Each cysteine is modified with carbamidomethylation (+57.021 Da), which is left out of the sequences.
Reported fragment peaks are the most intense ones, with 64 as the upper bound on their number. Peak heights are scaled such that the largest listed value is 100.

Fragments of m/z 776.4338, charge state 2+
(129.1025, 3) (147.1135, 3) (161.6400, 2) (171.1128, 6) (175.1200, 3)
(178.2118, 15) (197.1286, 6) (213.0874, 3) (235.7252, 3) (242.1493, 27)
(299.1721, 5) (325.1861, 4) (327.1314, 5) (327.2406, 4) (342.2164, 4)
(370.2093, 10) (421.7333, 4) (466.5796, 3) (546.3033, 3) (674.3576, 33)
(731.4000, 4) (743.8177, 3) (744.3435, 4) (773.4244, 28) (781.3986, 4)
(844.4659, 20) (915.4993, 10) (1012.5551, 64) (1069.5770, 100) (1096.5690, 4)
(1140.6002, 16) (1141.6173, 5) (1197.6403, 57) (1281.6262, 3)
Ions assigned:
175.1200,y1
546.3033,y6
674.3576,y8
773.4244,y9
844.4659,y10
915.4993,y11
1012.5551,y12
1069.5770,y13
1140.6002,y14
1197.6403,y15
171.1128,b2
242.1493,b3
299.1721,internal GALG
First choice: LGALGAGPAAVGAAAAASR
Match probability: 99%
Alternative assignments: none
Modified residues: none; Formula: C66H114N22O21; Calculated mass: 1550.8529 Da; Mass error: +0.1 ppm; Bonds covered: 12 of 18; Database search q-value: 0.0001; Protein: Coatomer subunit epsilon (LOC113503389, A0A7E5WLW0); Residues: 203-221; Precursor neutral mass: 1550.853 Da; Order taken from the database: L1-G2, G12-A13, A14-S18

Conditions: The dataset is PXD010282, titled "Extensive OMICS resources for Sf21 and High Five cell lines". Species in the dataset: Spodoptera frugiperda and Trichoplusia ni. Experimental condition: strain: High Five; material: cells; extract: tryptic peptides, high pH reversed-phase prefractionated; method: MaxQuant Andromeda peak list, HCD FTMS. enzyme=trypsin. The peak lists were processed by MaxQuant, which moves fragments of known charge to their 1+ m/z.